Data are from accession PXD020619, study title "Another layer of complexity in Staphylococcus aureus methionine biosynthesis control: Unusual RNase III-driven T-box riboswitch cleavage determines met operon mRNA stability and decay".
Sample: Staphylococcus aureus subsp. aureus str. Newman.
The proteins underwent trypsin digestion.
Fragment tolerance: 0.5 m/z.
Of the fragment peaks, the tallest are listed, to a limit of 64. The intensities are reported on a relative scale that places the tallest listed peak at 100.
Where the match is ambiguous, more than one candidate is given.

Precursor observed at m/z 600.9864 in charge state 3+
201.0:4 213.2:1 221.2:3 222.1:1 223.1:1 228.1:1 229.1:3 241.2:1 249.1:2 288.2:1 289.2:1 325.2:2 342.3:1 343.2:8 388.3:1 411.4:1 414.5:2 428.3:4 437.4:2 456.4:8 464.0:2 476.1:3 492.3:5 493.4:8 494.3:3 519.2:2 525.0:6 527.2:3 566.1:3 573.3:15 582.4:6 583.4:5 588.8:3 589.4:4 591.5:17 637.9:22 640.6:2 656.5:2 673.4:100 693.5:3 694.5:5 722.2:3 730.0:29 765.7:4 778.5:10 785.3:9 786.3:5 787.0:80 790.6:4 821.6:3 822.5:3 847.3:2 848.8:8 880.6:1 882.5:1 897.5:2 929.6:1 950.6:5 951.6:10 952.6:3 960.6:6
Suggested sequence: DLNIAEGEAETTLLRR [90%]
Modifications: none
Chemical formula: C75H129N23O28
Theoretical neutral mass: 1799.9377 Da
Matched intensity: 59%
Backbone bonds with an ion: 5 of 15
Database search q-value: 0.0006
Precursor neutral mass: 1799.937 Da
Order not fixed by the main ion series: D1-L2, G7-R16
Matched peaks: 201.0 -> a2, 229.1 -> b2, 343.2 -> b3, 456.4 -> b4, 527.2 -> b5, 573.3 -> y10++, 637.9 -> y11++, 673.4 -> y12++, 730.0 -> y13++, 787.0 -> y14++